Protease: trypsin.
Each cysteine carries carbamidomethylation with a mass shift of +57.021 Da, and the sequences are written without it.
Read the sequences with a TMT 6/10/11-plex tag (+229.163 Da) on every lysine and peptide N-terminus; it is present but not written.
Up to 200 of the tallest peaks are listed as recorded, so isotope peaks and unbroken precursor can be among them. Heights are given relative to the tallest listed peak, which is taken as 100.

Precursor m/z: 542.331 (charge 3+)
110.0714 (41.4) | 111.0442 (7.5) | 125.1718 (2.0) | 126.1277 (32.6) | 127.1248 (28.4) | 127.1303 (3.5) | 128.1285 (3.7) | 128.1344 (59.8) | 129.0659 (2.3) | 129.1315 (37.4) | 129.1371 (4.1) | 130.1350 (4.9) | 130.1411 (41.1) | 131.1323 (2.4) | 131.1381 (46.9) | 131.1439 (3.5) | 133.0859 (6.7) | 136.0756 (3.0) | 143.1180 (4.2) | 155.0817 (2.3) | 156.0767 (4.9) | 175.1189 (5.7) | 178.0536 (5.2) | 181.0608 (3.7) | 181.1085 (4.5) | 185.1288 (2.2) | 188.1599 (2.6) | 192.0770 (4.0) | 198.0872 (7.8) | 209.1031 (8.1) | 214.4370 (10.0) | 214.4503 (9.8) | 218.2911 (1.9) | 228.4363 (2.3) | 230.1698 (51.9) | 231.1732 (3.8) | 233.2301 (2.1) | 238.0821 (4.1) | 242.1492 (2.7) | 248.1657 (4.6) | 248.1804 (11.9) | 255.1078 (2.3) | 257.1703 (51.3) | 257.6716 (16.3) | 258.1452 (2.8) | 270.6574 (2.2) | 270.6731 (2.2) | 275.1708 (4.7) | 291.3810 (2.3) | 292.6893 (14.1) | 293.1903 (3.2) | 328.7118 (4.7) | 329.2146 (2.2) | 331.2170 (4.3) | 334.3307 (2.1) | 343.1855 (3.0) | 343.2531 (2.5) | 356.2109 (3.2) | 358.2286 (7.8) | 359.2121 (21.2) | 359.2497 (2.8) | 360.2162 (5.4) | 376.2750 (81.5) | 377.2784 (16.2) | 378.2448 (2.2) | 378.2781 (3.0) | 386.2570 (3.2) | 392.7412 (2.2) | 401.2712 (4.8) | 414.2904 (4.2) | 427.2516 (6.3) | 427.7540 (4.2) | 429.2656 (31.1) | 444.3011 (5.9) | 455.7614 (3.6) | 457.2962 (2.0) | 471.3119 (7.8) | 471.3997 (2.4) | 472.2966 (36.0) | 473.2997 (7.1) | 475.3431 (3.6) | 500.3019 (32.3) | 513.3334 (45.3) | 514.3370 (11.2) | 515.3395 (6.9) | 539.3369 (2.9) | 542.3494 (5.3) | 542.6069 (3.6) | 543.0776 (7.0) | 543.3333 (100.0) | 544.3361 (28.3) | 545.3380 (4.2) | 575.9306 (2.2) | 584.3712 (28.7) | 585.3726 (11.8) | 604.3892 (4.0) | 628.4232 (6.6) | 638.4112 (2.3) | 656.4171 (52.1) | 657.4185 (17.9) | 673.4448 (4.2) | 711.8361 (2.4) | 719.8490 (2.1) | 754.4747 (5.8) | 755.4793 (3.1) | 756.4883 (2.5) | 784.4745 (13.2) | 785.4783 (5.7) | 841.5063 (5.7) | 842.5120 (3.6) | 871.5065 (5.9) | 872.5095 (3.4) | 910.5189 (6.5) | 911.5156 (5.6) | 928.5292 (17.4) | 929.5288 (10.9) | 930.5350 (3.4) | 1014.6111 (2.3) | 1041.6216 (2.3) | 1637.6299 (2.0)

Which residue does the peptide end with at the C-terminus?
Lysine, K.

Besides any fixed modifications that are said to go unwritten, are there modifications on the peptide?
The answer is no.

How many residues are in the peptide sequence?
11 amino acid residues.

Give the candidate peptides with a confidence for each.
1. ELALQSGLAHK, probability 99%

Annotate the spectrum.
immonium H (110.0714), tag reporter (126.1277), tag reporter (127.1248), tag reporter (127.1303), tag reporter (128.1285), tag reporter (128.1344), tag reporter (129.1315), tag reporter (129.1371), tag reporter (130.1350), tag reporter (130.1411), tag reporter (131.1323), tag reporter (131.1381), tag reporter (131.1439), internal AH-CO (181.1085), internal LA (185.1288), internal AH (209.1031), whole tag (230.1698), whole tag 13C (231.1732), internal LQ (242.1492), y2²⁺ (257.1703), y2²⁺ 13C (257.6716), internal SGL (258.1452), y3²⁺ (292.6893), y3²⁺ 13C (293.1903), a1 (331.2170), b1 (359.2121), y1-NH3 (359.2497), b1 13C (360.2162), y1 (376.2750), y1 13C (377.2784), y1 13C2 (378.2781), a2 (444.3011), b2 (472.2966), b2 13C (473.2997), y2 (513.3334), y2 13C (514.3370), y2 13C2 (515.3395), y3 (584.3712), y3 13C (585.3726), a4 (628.4232), b4-H2O (638.4112), b4 (656.4171), b4 13C (657.4185), y5 (754.4747), y5 13C (755.4793), y5 13C2 (756.4883), b5 (784.4745), b5 13C (785.4783), y6 (841.5063), y6 13C (842.5120), b6 (871.5065), b6 13C (872.5095), b7-H2O (910.5189), b7-H2O 13C (911.5156), b7 (928.5292), b7 13C (929.5288), b7 13C2 (930.5350), b8 (1041.6216)